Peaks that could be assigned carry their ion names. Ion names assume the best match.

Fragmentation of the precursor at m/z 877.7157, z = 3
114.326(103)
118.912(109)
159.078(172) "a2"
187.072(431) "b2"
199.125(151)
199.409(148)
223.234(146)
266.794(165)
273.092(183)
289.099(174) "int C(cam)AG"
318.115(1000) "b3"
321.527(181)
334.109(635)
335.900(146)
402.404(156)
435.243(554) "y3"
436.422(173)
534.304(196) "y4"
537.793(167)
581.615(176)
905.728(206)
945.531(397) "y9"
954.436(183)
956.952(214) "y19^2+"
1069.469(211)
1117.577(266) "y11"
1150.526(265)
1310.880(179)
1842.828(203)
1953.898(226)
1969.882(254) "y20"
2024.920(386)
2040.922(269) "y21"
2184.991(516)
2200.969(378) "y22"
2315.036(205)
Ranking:
1) DAMIC(cam)AGASGVSSC(cam)M(ox)GDSGGPLVC(cam)KK | 0.75
2) DAM(ox)IC(cam)AGASGVSSC(cam)MGDSGGPLVC(cam)KK | 0.15
The peaks do not settle the modification site.
Observed mass: 2630.125 Da

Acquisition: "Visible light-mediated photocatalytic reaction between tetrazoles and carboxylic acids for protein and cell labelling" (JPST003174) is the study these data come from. The digesting enzyme was trypsin. The peptide ions were fragmented by HCD.